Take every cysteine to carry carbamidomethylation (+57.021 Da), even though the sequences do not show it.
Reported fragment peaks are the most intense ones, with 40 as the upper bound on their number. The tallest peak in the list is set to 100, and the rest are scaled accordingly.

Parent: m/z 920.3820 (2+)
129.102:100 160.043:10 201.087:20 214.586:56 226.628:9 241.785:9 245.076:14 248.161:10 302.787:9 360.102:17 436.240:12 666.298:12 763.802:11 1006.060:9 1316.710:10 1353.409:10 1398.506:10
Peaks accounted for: [(248.161, "y2+"), (436.240, "y4+"), (666.298, "y6+"), (1398.506, "y12+"), (763.802, "y13++"), (201.087, "b2+"), (129.102, "y1-H2O+"), (360.102, "int. DED")]
Top hit: EALKDEDEDEDDSTTK
Estimated confidence: 0.90
Modified residues: none; Molecular formula: C72H114N18O38; Mass error: -2.6 ppm; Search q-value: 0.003; Source protein: Protein GLC8 (GLC8, P41818); Neutral mass: 1838.749 Da

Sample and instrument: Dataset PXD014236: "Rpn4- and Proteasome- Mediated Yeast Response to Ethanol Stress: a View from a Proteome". The material is from Saccharomyces cerevisiae. The peptides result from digestion with trypsin. The instrument used was Q Exactive HF.